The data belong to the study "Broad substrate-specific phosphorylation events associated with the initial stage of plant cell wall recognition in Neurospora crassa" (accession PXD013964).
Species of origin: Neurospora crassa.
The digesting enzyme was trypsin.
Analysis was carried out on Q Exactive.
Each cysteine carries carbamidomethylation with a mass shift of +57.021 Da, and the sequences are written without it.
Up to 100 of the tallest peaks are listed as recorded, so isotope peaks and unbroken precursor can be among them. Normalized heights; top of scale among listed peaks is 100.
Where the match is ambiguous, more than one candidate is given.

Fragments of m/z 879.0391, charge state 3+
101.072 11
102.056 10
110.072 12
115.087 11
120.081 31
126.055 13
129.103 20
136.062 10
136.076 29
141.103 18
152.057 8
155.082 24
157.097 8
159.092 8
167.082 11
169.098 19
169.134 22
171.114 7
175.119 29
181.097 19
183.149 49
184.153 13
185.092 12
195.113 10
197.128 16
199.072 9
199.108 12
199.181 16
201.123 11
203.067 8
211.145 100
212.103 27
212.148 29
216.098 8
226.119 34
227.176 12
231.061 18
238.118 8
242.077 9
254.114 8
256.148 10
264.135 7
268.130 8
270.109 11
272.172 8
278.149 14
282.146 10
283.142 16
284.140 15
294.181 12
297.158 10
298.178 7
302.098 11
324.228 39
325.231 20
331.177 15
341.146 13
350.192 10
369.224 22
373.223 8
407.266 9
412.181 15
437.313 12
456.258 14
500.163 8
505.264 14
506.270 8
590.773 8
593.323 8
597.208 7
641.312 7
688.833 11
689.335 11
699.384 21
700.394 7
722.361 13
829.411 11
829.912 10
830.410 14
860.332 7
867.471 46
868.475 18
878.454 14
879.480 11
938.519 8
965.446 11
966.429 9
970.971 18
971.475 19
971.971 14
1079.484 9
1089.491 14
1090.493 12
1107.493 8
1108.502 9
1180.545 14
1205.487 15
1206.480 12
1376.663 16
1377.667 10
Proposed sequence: DDADT[Phospho]PPPSPWPVTNGADEHSPPR (99%)
Molecular formula: C110H160N31O43P; Error: -2.6 ppm; Cleavages seen: 14 of 23; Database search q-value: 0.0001; Protein: Pps1 dual specificty phosphatase (NCU03426, Q1K5C2); Location: 54-77; Taxon: Neurospora crassa; Observed mass: 2634.095 Da; Stretches of unproven order: D4-P6, P7-S9, P10-W11, P12-V13, G16-D18
What each peak is: 175.119 (y1 +R), 272.172 (y2 +P), 369.224 (y3 +P), 456.258 (y4 +S), 593.323 (y5 +H), 297.158 (y5++), 722.361 (y6 +E), 965.446 (y9 +GAD), 1079.484 (y10 +N), 1180.545 (y11 +T), 590.773 (y11++), 1376.663 (y13 +PV), 688.833 (y13++), 830.410 (y15++ +PW), 970.971 (y18++ +PPS), 231.061 (b2 +DD), 302.098 (b3 +A), 500.163 (b5-H3PO4), 597.208 (b6-H3PO4), 203.067 (a2), 264.135 (internal-PPS-H2O), 282.146 (internal-PPS), 298.178 (internal-PVT), 102.056 (imm. E), 110.072 (imm. H), 159.092 (imm. W), 689.335 (y13++ isotope), 971.475 (y18++ isotope), 971.971 (y18++ 2nd isotope), 1377.667 (y13 isotope)